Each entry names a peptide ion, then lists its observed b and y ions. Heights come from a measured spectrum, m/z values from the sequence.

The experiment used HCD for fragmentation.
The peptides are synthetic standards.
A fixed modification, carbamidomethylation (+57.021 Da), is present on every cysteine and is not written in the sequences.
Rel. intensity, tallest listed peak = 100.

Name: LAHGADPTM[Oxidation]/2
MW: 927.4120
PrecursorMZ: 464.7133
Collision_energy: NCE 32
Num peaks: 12
166.053 100 y(1)
185.128 2 b(2)
267.101 13 y(2)
283.140 2 b(6)++
322.187 21 b(3)
364.154 15 y(3)
379.209 9 b(4)
450.246 11 b(5)
479.181 1 y(4)
565.273 52 b(6)
662.326 6 b(7)
763.373 7 b(8)

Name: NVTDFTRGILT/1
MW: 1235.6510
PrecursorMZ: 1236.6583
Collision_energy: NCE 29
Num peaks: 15
214.119 3 b(2)
315.166 2 b(3)
430.193 4 b(4)
559.356 4 y(5)
577.262 5 b(5)
660.404 4 y(6)
678.309 4 b(6)
807.472 100 y(7)
834.410 26 b(7)
891.432 4 b(8)
922.499 6 y(8)
1004.516 8 b(9)
1023.547 2 y(9)
1117.600 36 b(10)
1122.615 1 y(10)

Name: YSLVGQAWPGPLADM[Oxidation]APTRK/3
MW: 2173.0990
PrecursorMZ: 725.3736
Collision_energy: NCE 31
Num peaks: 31
147.113 2 y(1)
251.103 17 b(2)
360.197 2 y(6)++
364.187 15 b(3)
463.255 5 b(4)
501.314 8 y(4)
558.298 10 y(10)++
572.352 2 y(5)
586.808 8 y(11)++
635.335 100 y(12)++
648.335 2 b(6)
719.372 11 b(7)
719.387 11 y(6)
728.374 34 y(13)++
763.893 9 y(14)++
827.922 3 y(15)++
834.414 6 y(7)
856.433 35 y(16)++
905.451 7 y(8)
905.452 7 b(8)
905.967 13 y(17)++
962.509 2 y(18)++
1006.025 2 y(19)++
1018.535 1 y(9)
1115.588 5 y(10)
1172.609 6 y(11)
1269.662 41 y(12)
1269.663 41 b(12)
1455.727 2 b(14)
1455.741 2 y(13)
1526.778 1 y(14)

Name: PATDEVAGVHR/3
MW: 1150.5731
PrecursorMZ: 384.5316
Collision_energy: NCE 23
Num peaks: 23
156.593 3 y(2)++
169.097 12 b(2)
175.119 11 y(1)
206.127 4 y(3)++
234.638 22 y(4)++
270.156 48 y(5)++
312.178 26 y(2)
319.690 6 y(6)++
384.212 31 y(7)++
411.246 12 y(3)
441.725 6 y(8)++
468.268 100 y(4)
489.238 3 b(10)++
492.249 32 y(9)++
514.214 86 b(5)
527.767 24 y(10)++
539.305 92 y(5)
613.283 37 b(6)
638.373 6 y(6)
684.320 3 b(7)
741.341 6 b(8)
767.416 3 y(7)
882.443 2 y(8)

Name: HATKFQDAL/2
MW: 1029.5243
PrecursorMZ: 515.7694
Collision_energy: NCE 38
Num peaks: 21
132.102 22 y(1)
203.139 12 y(2)
209.103 100 b(2)
219.627 1 b(4)++
293.161 6 b(5)++
310.151 25 b(3)
318.166 1 y(3)
357.190 14 b(6)++
361.198 1 y(6)++
414.704 18 b(7)++
438.246 9 b(4)
446.225 2 y(4)
450.222 6 b(8)++
585.314 5 b(5)
593.293 2 y(5)
713.373 9 b(6)
721.388 3 y(6)
822.436 3 y(7)
828.400 2 b(7)
893.473 3 y(8)
899.437 1 b(8)

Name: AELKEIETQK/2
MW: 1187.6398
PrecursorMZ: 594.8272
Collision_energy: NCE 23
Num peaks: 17
147.113 8 y(1)
201.087 19 b(2)
314.171 5 b(3)
376.219 16 y(3)
438.245 13 y(7)++
442.266 3 b(4)
494.787 100 y(8)++
505.262 8 y(4)
559.309 8 y(9)++
571.309 7 b(5)
618.346 8 y(5)
684.393 4 b(6)
747.388 33 y(6)
813.435 15 b(7)
875.483 16 y(7)
988.567 10 y(8)
1042.542 12 b(9)

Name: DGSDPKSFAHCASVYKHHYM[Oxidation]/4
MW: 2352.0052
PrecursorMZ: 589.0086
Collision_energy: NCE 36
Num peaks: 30
166.053 100 y(1)
173.056 60 b(2)
260.088 31 b(3)
302.121 13 y(4)++
329.117 50 y(2)
366.168 8 y(5)++
375.115 28 b(4)
447.700 11 y(6)++
466.175 37 y(3)
483.545 12 y(11)+++
521.733 13 b(10)++
540.750 8 y(8)++
576.269 9 y(9)++
585.257 11 y(14)+++
601.748 9 b(11)++
603.234 38 y(4)
627.956 8 y(15)+++
637.267 9 b(12)++
656.284 17 y(10)++
660.307 33 y(16)+++
680.783 12 b(13)++
687.294 3 b(7)
724.814 9 y(11)++
727.660 3 y(18)+++
731.329 18 y(5)
833.866 4 y(13)++
877.382 17 y(14)++
894.393 11 y(6)
905.400 12 b(9)
993.461 3 y(7)

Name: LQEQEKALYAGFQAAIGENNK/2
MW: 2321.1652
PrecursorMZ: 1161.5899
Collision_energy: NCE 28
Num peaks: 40
147.113 3 y(1)
242.150 25 b(2)
261.156 13 y(2)
371.193 14 b(3)
375.199 24 y(3)
499.251 14 b(4)
504.241 7 y(4)
561.263 100 y(5)
628.294 21 b(5)
674.347 41 y(6)
745.384 34 y(7)
756.389 17 b(6)
789.402 6 b(14)++
816.421 25 y(8)
827.426 45 b(7)
847.947 4 y(16)++
940.510 47 b(8)
944.480 15 y(9)
976.497 9 y(18)++
1031.516 3 b(19)++
1041.019 24 y(19)++
1088.537 3 b(20)++
1091.548 12 y(10)
1103.573 38 b(9)
1105.048 5 y(20)++
1148.569 51 y(11)
1174.610 22 b(10)
1219.607 56 y(12)
1231.632 5 b(11)
1378.700 11 b(12)
1382.670 61 y(13)
1495.754 38 y(14)
1506.759 7 b(13)
1566.791 35 y(15)
1577.796 12 b(14)
1648.833 12 b(15)
1694.886 12 y(16)
1761.917 17 b(16)
1823.929 5 y(17)
1947.981 4 b(18)

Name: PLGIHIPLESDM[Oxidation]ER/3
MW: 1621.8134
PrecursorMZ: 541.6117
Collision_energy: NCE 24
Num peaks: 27
175.119 1 y(1)
211.144 10 b(2)
259.658 9 b(5)++
268.166 1 b(3)
304.162 1 y(2)
316.200 13 b(6)++
327.132 3 y(5)++
364.726 6 b(7)++
381.250 2 b(4)
421.268 12 b(8)++
451.197 2 y(3)
485.790 8 b(9)++
496.721 100 y(8)++
518.309 36 b(5)
529.306 1 b(10)++
553.263 5 y(9)++
566.224 2 y(4)
586.819 2 b(11)++
621.793 1 y(10)++
631.393 38 b(6)
653.256 12 y(5)
706.846 18 y(12)++
763.388 10 y(13)++
782.299 14 y(6)
841.529 2 b(8)
895.383 6 y(7)
992.435 25 y(8)

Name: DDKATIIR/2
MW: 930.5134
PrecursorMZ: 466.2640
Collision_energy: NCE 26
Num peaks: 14
175.119 11 y(1)
231.061 4 b(2)
288.203 5 y(2)
351.237 50 y(6)++
359.156 6 b(3)
401.287 10 y(3)
408.751 59 y(7)++
430.193 14 b(4)
502.335 55 y(4)
531.241 2 b(5)
573.372 100 y(5)
644.325 2 b(6)
701.467 10 y(6)
757.409 2 b(7)

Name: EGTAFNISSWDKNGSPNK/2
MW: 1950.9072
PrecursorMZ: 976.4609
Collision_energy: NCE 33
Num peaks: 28
147.113 8 y(1)
187.071 3 b(2)
261.156 10 y(2)
288.119 23 b(3)
358.208 61 y(3)
359.156 11 b(4)
445.241 11 y(4)
502.262 11 y(5)
506.225 8 b(5)
610.289 8 y(11)++
616.305 23 y(6)
620.267 7 b(6)
666.831 3 y(12)++
723.852 6 y(13)++
733.352 12 b(7)
744.400 29 y(7)
797.386 14 y(14)++
820.384 3 b(8)
832.905 10 y(15)++
859.427 19 y(8)
883.429 4 y(16)++
1045.506 19 y(9)
1132.538 31 y(10)
1219.570 100 y(11)
1332.654 25 y(12)
1446.697 27 y(13)
1593.766 9 y(14)
1594.713 9 b(15)

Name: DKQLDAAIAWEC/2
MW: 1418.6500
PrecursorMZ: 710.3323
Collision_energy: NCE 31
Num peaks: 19
179.048 100 y(1)
244.129 9 b(2)
308.091 49 y(2)
371.690 1 b(7)++
372.188 9 b(3)
428.232 5 b(8)++
463.751 1 b(9)++
485.272 14 b(4)
494.170 27 y(3)
556.790 3 b(10)++
565.208 12 y(4)
600.299 15 b(5)
671.336 13 b(6)
678.292 4 y(5)
742.373 34 b(7)
855.457 35 b(8)
926.494 45 b(9)
1112.573 14 b(10)
1241.616 6 b(11)